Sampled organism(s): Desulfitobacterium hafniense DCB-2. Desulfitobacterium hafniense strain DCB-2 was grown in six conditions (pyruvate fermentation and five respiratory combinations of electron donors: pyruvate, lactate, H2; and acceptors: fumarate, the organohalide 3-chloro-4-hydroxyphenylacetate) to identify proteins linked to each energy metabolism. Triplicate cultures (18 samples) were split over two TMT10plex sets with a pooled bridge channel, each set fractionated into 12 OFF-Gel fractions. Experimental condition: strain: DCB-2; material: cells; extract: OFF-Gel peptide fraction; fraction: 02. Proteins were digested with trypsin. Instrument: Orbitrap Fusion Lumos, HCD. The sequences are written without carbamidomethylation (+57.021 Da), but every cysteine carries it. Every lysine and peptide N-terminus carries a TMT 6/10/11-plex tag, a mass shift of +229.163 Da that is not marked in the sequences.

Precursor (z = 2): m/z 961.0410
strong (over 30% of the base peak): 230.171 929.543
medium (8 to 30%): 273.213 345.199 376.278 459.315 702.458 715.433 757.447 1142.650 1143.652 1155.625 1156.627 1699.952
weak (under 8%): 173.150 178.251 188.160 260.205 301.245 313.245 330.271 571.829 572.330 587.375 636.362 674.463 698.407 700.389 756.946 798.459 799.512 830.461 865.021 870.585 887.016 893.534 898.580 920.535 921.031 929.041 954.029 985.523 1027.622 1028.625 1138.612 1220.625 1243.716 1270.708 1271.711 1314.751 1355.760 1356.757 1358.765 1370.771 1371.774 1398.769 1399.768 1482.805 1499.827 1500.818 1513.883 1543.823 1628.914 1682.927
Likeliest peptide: DKPVEDQQM[+15.9949]K
ID confidence: 0.99
Modified residues: oxidation on M9
Elemental formula: C74[13C]12H144N17[15N]3O26S
Protein's organism: Desulfitobacterium hafniense
Observed mass: 1920.067 Da
Annotated peaks:
intact tag	230.17
b6 M+1	1143.65
b6	1142.65
b2	702.46
y4-CH4SO	715.43
y1	376.28
b1	345.20
y2-CH4SO	459.32
y8-CH4SO	1155.63
a2	674.46
prec-CH4SO++	929.04
a4	870.59
b5 M+1	1028.63
b5	1027.62
y5-CH4SO	830.46
b4	898.58
y3-CH4SO	587.38
b6++ M+1	572.33
b7	1270.71
b8	1398.77
b6++	571.83
a8	1370.77
b3	799.51